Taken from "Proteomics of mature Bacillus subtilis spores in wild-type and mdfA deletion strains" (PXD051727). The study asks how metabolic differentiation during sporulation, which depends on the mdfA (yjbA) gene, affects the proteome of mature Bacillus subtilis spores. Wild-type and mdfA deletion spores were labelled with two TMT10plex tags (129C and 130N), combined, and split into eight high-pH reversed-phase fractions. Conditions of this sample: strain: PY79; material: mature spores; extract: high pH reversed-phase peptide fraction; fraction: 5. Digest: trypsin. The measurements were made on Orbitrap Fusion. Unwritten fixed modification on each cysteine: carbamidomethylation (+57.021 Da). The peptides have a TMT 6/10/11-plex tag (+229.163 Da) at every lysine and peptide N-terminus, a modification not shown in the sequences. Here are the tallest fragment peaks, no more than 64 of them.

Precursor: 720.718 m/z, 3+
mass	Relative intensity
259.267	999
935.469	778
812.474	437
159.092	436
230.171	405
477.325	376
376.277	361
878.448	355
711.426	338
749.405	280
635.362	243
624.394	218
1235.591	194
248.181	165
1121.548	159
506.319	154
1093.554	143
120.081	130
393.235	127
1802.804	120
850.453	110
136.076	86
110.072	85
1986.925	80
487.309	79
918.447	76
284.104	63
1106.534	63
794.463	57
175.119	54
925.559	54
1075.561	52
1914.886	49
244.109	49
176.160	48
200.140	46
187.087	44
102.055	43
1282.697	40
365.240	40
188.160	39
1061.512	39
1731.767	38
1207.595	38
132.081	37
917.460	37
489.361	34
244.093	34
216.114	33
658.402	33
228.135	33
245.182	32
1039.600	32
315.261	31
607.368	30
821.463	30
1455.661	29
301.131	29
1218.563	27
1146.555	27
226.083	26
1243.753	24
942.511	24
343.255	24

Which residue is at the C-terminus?
Lysine (K)

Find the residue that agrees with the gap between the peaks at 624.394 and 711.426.
Gap: 87.032 | Match: serine (S) | Residue mass: 87.032

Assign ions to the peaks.
376.277: y1
477.325: y2
624.394: y3
711.426: y4
812.474: y5
925.559: y6
1039.600: y7
1282.697: y9
393.235: b1
506.319: b2
635.362: b3
749.405: b4
878.448: b5
935.469: b6
1121.548: b7
1235.591: b8
794.463: y5-H2O
917.460: b6-H2O
918.447: b6-NH3
1218.563: b8-NH3
365.240: a1
607.368: a3
850.453: a5
1093.554: a7
1207.595: a8
200.140: int NI-CO
216.114: int GW-CO
226.083: int EN-H2O
228.135: int NI
244.093: int EN
244.109: int GW
301.131: int WN
102.055: imm E
120.081: imm F
136.076: imm Y
159.092: imm W
230.171: tag ion

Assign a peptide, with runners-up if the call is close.
1. YLENEGWNITSFTK (confidence 99%)

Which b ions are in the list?
b1, b2, b3, b4, b5, b6, b7 and b8.

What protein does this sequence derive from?
Transcriptional regulatory protein CssR (cssR, O32192), residues 21 to 34.

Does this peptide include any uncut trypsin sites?
None were missed.

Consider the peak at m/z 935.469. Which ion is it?
That's b6 at m/z 935.469, in other words the first 6 residues (YLENEG), charge 1+.